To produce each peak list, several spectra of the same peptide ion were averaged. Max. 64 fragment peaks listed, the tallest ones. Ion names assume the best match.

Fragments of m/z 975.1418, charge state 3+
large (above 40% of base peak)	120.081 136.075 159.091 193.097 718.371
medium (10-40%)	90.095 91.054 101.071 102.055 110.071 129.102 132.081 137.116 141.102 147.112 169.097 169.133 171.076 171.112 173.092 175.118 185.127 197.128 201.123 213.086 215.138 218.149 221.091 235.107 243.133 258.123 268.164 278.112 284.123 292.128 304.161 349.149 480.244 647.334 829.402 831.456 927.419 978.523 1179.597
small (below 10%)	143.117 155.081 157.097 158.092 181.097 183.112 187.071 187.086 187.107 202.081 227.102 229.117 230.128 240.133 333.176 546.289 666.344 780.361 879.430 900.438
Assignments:
101.071: immonium Q
102.055: immonium E
110.071: immonium H
120.081: immonium F
136.075: immonium Y
155.081: int AT-H2O
158.092: y1-NH3
159.091: immonium W
173.092: int AT
175.118: y1
183.112: int SL-H2O
185.127: int IA
193.097: a2
197.128: int TI-H2O
201.123: int SL
215.138: int TI
221.091: b2
229.117: int LD
230.128: int AW-CO
235.107: int YA
243.133: int IE
258.123: int AW
292.128: b3
304.161: y2
546.289: y4
647.334: y5
718.371: y6
831.456: y7
978.523: y8
Proposed peptides:
1) GYAWLDTGTHQSLIEASN(+0.98)FIATIEER (high, 90%)
Chemical formula: C130H195N33O44
Cleavages seen: 9 of 25
From protein: Glucose-1-phosphate thymidylyltransferase 1 (rfbA, P37744)
Location: 221-246
Stretches of unproven order: G1-Y2, W4-N18, I23-E24

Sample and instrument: Origin (species): Escherichia coli. The method of fragmentation was HCD.